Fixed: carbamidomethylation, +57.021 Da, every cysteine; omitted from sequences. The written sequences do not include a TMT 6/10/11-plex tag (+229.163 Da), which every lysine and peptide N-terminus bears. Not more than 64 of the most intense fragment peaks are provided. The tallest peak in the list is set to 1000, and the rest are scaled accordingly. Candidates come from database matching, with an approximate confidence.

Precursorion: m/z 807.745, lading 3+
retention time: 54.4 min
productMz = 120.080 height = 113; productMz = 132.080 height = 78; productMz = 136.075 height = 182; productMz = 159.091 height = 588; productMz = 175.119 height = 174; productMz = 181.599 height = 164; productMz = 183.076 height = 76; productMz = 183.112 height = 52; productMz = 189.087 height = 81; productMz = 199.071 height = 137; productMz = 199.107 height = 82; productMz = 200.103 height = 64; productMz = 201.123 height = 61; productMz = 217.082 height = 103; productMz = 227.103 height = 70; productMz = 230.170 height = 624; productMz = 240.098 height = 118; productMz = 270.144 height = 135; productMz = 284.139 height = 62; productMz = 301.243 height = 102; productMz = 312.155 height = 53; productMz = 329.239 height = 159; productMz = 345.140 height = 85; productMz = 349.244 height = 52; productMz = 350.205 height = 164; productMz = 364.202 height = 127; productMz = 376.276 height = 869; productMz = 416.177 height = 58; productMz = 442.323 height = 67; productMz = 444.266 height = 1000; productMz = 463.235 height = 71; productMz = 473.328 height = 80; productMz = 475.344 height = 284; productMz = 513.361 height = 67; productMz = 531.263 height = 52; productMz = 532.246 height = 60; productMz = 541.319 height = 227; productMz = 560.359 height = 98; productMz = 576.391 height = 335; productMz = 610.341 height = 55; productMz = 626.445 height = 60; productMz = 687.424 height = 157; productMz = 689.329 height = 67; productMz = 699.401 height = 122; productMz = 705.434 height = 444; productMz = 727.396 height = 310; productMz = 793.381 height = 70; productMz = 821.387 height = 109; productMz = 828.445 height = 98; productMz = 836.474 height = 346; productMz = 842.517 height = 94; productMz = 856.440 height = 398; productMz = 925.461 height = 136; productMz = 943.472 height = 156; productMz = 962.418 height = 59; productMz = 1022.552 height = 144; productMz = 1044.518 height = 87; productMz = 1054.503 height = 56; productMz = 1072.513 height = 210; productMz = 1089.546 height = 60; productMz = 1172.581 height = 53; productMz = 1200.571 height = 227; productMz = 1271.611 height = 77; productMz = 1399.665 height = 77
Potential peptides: {"VDPWESEQAQWMETVK": "99%"}
Cleavages seen: 15 of 15
Neutral mass: 2420.213 Da
Ion assignments:
productMz = 120.080 height = 113 assignment = ?; productMz = 132.080 height = 78 assignment = ?; productMz = 136.075 height = 182 assignment = ?; productMz = 159.091 height = 588 assignment = Imm-W; productMz = 175.119 height = 174 assignment = ?; productMz = 181.599 height = 164 assignment = ?; productMz = 183.076 height = 76 assignment = ?; productMz = 183.112 height = 52 assignment = internal TV-H2O; productMz = 189.087 height = 81 assignment = internal ES-CO; productMz = 199.071 height = 137 assignment = internal ES-H2O; productMz = 199.107 height = 82 assignment = ?; productMz = 200.103 height = 64 assignment = internal QA; productMz = 201.123 height = 61 assignment = internal TV; productMz = 217.082 height = 103 assignment = internal ES; productMz = 227.103 height = 70 assignment = ?; productMz = 230.170 height = 624 assignment = cleaved tag; productMz = 240.098 height = 118 assignment = ?; productMz = 270.144 height = 135 assignment = ?; productMz = 284.139 height = 62 assignment = internal PW; productMz = 301.243 height = 102 assignment = a1; productMz = 312.155 height = 53 assignment = ?; productMz = 329.239 height = 159 assignment = b1; productMz = 345.140 height = 85 assignment = internal SEQ; productMz = 349.244 height = 52 assignment = ?; productMz = 350.205 height = 164 assignment = ?; productMz = 364.202 height = 127 assignment = ?; productMz = 376.276 height = 869 assignment = y1; productMz = 416.177 height = 58 assignment = internal SEQA; productMz = 442.323 height = 67 assignment = ?; productMz = 444.266 height = 1000 assignment = b2; productMz = 463.235 height = 71 assignment = ?; productMz = 473.328 height = 80 assignment = ?; productMz = 475.344 height = 284 assignment = y2; productMz = 513.361 height = 67 assignment = ?; productMz = 531.263 height = 52 assignment = ?; productMz = 532.246 height = 60 assignment = ?; productMz = 541.319 height = 227 assignment = b3; productMz = 560.359 height = 98 assignment = ?; productMz = 576.391 height = 335 assignment = y3; productMz = 610.341 height = 55 assignment = ?; productMz = 626.445 height = 60 assignment = ?; productMz = 687.424 height = 157 assignment = y4-H2O; productMz = 689.329 height = 67 assignment = ?; productMz = 699.401 height = 122 assignment = a4; productMz = 705.434 height = 444 assignment = y4; productMz = 727.396 height = 310 assignment = b4; productMz = 793.381 height = 70 assignment = ?; productMz = 821.387 height = 109 assignment = ?; productMz = 828.445 height = 98 assignment = a5; productMz = 836.474 height = 346 assignment = y5; productMz = 842.517 height = 94 assignment = ?; productMz = 856.440 height = 398 assignment = b5; productMz = 925.461 height = 136 assignment = b6-H2O; productMz = 943.472 height = 156 assignment = b6; productMz = 962.418 height = 59 assignment = ?; productMz = 1022.552 height = 144 assignment = y6; productMz = 1044.518 height = 87 assignment = a7; productMz = 1054.503 height = 56 assignment = b7-H2O; productMz = 1072.513 height = 210 assignment = b7; productMz = 1089.546 height = 60 assignment = ?; productMz = 1172.581 height = 53 assignment = a8; productMz = 1200.571 height = 227 assignment = b8; productMz = 1271.611 height = 77 assignment = b9; productMz = 1399.665 height = 77 assignment = b10

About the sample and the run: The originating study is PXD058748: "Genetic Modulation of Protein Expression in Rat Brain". The analysed material came from Rattus norvegicus. Experimental condition: material: whole brain. The protein sample was treated with trypsin for digestion. Data were collected with HCD fragmentation on Orbitrap Fusion.